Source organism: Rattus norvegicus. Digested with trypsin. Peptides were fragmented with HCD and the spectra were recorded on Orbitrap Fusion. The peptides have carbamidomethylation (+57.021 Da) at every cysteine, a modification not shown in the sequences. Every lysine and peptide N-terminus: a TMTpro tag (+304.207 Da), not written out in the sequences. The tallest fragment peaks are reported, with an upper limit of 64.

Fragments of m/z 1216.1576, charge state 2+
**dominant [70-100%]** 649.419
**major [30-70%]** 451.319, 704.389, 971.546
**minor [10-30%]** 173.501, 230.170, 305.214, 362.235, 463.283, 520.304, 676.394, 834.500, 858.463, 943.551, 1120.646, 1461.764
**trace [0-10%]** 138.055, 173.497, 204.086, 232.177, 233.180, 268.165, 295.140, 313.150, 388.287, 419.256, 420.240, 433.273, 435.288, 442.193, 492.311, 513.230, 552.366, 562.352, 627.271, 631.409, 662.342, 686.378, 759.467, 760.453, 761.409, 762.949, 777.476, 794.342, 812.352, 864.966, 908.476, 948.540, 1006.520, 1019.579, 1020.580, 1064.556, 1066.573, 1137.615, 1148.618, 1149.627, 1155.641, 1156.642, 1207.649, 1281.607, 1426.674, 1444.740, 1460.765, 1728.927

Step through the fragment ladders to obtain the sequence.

The precursor at m/z 1216.1576, charge 2+, has a neutral mass of 2430.301 Da.

Starting from water plus a proton (19.018), the y series reads from the C-terminus:
y1 451.319: +432.301 = K(+304.21)
y2 552.366: +101.047 = T
y3 649.419: +97.053 = P
y4 777.476: +128.057 = Q
y5 834.500: +57.024 = G
y6 948.540: +114.040 = N
y7 1019.579: +71.039 = A
y8 1148.618: +129.039 = E
y 1460.765: +312.147 = residues not identified by this step
From the end of the y ladder to the whole peptide (MH+): 970.54 = residues not identified by this step

From the N-terminus, the b series, with one proton (1.007) as its origin:
b1 362.235: +361.228 = G with the terminal +304.21
b2 463.283: +101.048 = T
b3 520.304: +57.021 = G
b5 704.389: +184.085 = perhaps P + S (order unknown)
b7 858.463: +154.074 = perhaps G + P (order unknown)
b8 971.546: +113.083 = L/I
b10 1155.641: +184.095 = perhaps P + S (order unknown)

Between the cleavages of b 1155.641 and y 1148.618, by the precursor mass: 128.06 = Q

These singly charged ions give only part of the sequence: GTG[gap 184.085][gap 154.074]L[gap 184.095]QEANGQPTK. L stands for leucine or isoleucine, which have the same mass.

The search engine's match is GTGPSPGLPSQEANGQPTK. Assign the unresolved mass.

PS weighs 184.085, for the gap of 184.085.
PG weighs 154.074, for the gap of 154.074.
PS weighs 184.085, for the gap of 184.095.
The peptide's calculated mass is 2430.300 Da.

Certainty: 99%
Fragment annotation:
  451.319 y1
  552.366 y2
  649.419 y3
  777.476 y4
  834.500 y5
  948.540 y6
  1019.579 y7
  1148.618 y8
  1460.765 y11
  362.235 b1
  463.283 b2
  520.304 b3
  704.389 b5
  858.463 b7
  971.546 b8
  1155.641 b10
  631.409 y3-H2O
  759.467 y4-H2O
  760.453 y4-NH3
  686.378 b5-H2O
  1137.615 b10-H2O
  435.288 a2
  492.311 a3
  676.394 a5
  943.551 a8
  1207.649 p-NH3 2+
  268.165 internal-PGL
  295.140 internal-PSQ-H2O
  313.150 internal-PSQ
  442.193 internal-PSQE
  513.230 internal-PSQEA
  627.271 internal-PSQEAN
  305.214 whole tag
  1020.580 y7 iso1
  1149.627 y8 iso1
  1156.642 b10 iso1